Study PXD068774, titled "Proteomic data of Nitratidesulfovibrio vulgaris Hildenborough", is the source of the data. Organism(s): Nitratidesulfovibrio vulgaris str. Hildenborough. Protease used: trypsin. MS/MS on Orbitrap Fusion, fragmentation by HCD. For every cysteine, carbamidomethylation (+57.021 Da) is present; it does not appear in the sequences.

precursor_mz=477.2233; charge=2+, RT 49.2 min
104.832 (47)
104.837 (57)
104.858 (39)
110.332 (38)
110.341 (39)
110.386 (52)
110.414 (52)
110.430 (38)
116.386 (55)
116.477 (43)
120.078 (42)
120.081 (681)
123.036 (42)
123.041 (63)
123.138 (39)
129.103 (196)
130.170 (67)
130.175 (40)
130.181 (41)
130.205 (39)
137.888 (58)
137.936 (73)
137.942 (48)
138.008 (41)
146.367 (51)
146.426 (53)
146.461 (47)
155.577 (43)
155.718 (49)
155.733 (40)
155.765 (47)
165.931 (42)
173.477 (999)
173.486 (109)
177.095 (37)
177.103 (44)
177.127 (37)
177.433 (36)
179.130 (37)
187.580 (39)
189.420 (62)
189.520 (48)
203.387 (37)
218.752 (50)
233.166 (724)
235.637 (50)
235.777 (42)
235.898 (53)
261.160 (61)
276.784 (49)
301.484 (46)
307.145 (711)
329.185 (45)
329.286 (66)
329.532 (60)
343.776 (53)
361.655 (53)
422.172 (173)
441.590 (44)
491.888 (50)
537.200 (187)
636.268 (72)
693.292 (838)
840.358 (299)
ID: LFGVDN(deam)CK
Reliability: almost certain, 99%
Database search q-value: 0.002; Protein: Carbon starvation protein A, putative (DVU_0599, Q72EH9); Species: Nitratidesulfovibrio vulgaris; Residues whose order the peaks leave open: C7-K8
Fragment annotation:
imm. F	120.081
y1-H2O	129.103
a2	233.166
b2	261.160
y2	307.145
y3	422.172
y4	537.200
y5	636.268
y6	693.292
y7	840.358